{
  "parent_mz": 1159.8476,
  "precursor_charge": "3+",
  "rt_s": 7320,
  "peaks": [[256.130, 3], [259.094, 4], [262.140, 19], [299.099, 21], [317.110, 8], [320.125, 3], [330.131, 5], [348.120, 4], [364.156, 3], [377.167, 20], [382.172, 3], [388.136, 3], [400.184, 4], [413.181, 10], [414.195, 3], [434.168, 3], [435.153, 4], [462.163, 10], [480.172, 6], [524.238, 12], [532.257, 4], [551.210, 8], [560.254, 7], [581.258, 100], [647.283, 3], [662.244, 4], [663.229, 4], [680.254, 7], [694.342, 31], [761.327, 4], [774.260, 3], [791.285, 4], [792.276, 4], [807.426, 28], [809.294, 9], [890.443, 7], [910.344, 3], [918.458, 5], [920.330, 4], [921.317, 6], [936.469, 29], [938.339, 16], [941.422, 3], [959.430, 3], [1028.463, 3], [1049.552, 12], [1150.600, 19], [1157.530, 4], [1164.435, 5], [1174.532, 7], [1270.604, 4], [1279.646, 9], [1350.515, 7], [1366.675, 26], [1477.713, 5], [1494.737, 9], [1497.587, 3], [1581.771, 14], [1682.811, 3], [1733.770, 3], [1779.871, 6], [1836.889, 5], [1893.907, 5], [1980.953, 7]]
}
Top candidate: NDSYAEEEPEWFSGGPTSQSETIELIGFDDK (confident)
Chemical formula: C152H217N35O59; Calculated monoisotopic mass: 3476.5056 Da; Mass error: +4.4 ppm; Intensity explained: 91%; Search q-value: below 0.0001; Protein: Eukaryotic translation initiation factor 4E transporter isoform X1 (eif4enif1, A0AC58JRD3); Residues: 201-231; Order not shown by the fragments: N1-S3, P9-E10, D30-K31
Peaks accounted for:
y2 262.140
y3 377.167
y4 524.238
y5 581.258
y6 694.342
y7 807.426
y8 936.469
y9 1049.552
y10 1150.600
y11 1279.646
y12 1366.675
y13 1494.737
y14 1581.771
y15 1682.811
y16 1779.871
y16++ 890.443
y17 1836.889
y18 1893.907
y19 1980.953
y23++ 1270.604
b3 317.110
b4 480.172
b5 551.210
b6 680.254
b7 809.294
b8 938.339
b10 1164.435
b11 1350.515
b12 1497.587
y8-H2O 918.458
y13-NH3 1477.713
b3-H2O 299.099
b4-H2O 462.163
b6-H2O 662.244
b6-NH3 663.229
b7-H2O 791.285
b7-NH3 792.276
b8-H2O 920.330
b8-NH3 921.317
a8 910.344
internal-GPT 256.130
internal-EE 259.094
internal-GFD 320.125
internal-AEE 330.131
internal-EEE 388.136
internal-PEW 413.181
internal-GFDD 435.153
internal-PEWF 560.254
internal-PEWFS 647.283

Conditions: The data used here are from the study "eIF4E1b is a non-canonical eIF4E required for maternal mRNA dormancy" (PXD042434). Sample organism: Danio rerio. Proteins were proteolysed with trypsin. For these spectra the fragmentation method was HCD.